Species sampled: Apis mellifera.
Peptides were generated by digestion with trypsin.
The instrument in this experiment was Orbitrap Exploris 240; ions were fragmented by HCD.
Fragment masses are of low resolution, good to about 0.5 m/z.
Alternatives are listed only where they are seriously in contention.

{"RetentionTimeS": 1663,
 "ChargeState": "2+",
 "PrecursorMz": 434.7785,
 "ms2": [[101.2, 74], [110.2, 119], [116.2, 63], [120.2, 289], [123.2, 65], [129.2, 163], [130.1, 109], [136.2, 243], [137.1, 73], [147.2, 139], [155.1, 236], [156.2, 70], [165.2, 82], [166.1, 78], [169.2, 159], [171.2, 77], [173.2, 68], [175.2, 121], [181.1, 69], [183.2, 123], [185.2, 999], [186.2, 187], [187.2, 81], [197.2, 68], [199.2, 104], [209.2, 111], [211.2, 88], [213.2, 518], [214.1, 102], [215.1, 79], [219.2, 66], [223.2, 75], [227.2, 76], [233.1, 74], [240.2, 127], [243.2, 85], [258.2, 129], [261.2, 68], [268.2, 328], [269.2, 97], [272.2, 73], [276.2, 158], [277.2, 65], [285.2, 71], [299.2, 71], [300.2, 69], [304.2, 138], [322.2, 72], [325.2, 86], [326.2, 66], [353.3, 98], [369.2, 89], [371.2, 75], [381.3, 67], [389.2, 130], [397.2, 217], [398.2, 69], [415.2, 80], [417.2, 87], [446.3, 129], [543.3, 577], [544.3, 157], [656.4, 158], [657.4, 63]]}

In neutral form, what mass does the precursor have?
867.542 Da, where the mass equals 2 times (m/z − 1.00728).

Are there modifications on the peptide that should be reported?
No, nothing to report.

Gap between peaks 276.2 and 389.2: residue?
With a residue mass of 113.1, leucine or isoleucine (L/I) matches the gap of 113.0.

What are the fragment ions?
y1	147.2
y2	276.2
y3	389.2
y4	446.3
y5	543.3
y5++	272.2
y6	656.4
b2	213.2
b3	326.2
y1-H2O	129.2
y2-H2O	258.2
y3-H2O	371.2
a2	185.2
y5 isotope	544.3
y6 isotope	657.4

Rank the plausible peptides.
VLLPGLEK
Match probability: 99%
Other possibilities: -

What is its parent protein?
fumarate hydratase (LOC724321, A0A7M7MPS0), residues 206 to 213.

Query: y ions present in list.
y1, y2, y3, y4, y5 and y6.

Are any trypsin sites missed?
Zero.

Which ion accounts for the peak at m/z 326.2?
m/z 326.2 is identified as b3, representing the first 3 residues (VLL), charge 1+.